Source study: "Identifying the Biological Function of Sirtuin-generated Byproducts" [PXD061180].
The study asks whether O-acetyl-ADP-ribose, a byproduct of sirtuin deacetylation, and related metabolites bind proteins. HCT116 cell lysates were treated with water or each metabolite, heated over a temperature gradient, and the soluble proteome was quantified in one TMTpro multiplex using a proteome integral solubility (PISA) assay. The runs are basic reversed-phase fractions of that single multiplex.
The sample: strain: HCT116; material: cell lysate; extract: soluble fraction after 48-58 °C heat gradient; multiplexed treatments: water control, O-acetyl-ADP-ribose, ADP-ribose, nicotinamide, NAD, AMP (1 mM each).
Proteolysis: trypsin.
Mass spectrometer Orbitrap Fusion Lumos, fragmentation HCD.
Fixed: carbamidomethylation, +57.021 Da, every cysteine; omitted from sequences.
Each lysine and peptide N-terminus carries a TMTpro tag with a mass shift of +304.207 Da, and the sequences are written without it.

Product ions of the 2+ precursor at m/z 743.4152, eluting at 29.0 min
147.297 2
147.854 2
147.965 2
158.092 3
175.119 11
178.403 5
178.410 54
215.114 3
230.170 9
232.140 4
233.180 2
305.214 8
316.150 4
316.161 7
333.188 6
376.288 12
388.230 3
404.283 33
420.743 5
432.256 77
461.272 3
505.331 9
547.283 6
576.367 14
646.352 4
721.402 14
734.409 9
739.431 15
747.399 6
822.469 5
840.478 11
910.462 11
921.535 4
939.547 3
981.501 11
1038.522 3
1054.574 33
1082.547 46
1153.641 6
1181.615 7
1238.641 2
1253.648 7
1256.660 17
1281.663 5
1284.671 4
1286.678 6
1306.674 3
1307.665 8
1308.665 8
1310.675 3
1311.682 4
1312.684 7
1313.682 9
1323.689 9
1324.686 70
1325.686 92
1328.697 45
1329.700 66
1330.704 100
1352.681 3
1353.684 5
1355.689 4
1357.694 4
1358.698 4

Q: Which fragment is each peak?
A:
y1+ +R 175.119
y2+ +G 232.140
y3+ +T 333.188
y4+ +V 432.256
y5+ +D 547.283
y6+ +V 646.352
y7+ +T 747.399
y8+ +Y 910.462
y9+ +A 981.501
y10+ +T 1082.547
b1+ +V 404.283
b2+ +T 505.331
b3+ +A 576.367
b4+ +Y 739.431
b5+ +T 840.478
b6+ +V 939.547
b7+ +D 1054.574
b8+ +V 1153.641
y1-NH3+ 158.092
y2-NH3+ 215.114
y3-NH3+ 316.161
b5-H2O+ 822.469
b6-H2O+ 921.535
a1+ 376.288
parent-H2O++ 734.409
int TVD 316.150
intact tag 305.214

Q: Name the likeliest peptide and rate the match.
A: VTAYTVDVTGR [very high]

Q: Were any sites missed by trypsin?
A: None.

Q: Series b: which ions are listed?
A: b1, b2, b3, b4, b5, b6, b7 and b8.

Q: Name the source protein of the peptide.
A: Neuroblast differentiation-associated protein AHNAK (AHNAK, Q09666), residues 157 to 167.

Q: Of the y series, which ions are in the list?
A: y1, y2, y3, y4, y5, y6, y7, y8, y9 and y10.